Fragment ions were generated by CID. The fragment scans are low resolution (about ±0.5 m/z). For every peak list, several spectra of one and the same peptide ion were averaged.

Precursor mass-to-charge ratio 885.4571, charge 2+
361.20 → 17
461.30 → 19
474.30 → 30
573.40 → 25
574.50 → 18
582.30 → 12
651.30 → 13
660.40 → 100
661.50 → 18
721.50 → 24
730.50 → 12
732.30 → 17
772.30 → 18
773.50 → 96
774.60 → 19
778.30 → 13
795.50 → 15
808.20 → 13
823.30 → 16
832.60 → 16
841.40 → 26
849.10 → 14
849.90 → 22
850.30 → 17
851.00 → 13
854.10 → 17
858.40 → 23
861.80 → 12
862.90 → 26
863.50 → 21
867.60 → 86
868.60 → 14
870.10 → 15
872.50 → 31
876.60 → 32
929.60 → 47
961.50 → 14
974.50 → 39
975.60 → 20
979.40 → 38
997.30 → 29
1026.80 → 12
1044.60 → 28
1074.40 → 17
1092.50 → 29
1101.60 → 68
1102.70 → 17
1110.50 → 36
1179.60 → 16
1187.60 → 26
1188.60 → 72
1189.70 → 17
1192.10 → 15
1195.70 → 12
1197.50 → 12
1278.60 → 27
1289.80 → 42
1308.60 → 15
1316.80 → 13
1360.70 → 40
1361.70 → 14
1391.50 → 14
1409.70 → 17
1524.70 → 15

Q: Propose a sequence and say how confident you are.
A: YFVATSGDGVLSVIDAR, probability 0.99

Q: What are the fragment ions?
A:
| m/z | ion |
|---|---|
| 361.20 | y3 +DAR |
| 474.30 | y4 +I |
| 573.40 | y5 +V |
| 660.40 | y6 +S |
| 773.50 | y7 +L |
| 872.50 | y8 +V |
| 929.60 | y9 +G |
| 1044.60 | y10 +D |
| 1101.60 | y11 +G |
| 1188.60 | y12 +S |
| 1289.80 | y13 +T |
| 1360.70 | y14 +A |
| 730.50 | y15++ +V |
| 582.30 | b5 |
| 841.40 | b8 +SGD |
| 1110.50 | b11 +GVL |
| 1197.50 | b12 +S |
| 1409.70 | b14 +VI |
| 1524.70 | b15 +D |
| 651.30 | b6-H2O |
| 823.30 | b8-H2O |
| 979.40 | b10-H2O |
| 1092.50 | b11-H2O |
| 1179.60 | b12-H2O |
| 1278.60 | b13-H2O |
| 876.60 | p-H2O++ |
| 661.50 | y6 13C |
| 774.60 | y7 13C |
| 1102.70 | y11 13C |
| 1189.70 | y12 13C |
| 1361.70 | y14 13C |

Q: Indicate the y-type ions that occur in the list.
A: y3, y4, y5, y6, y7, y8, y9, y10, y11, y12, y13, y14 and y15.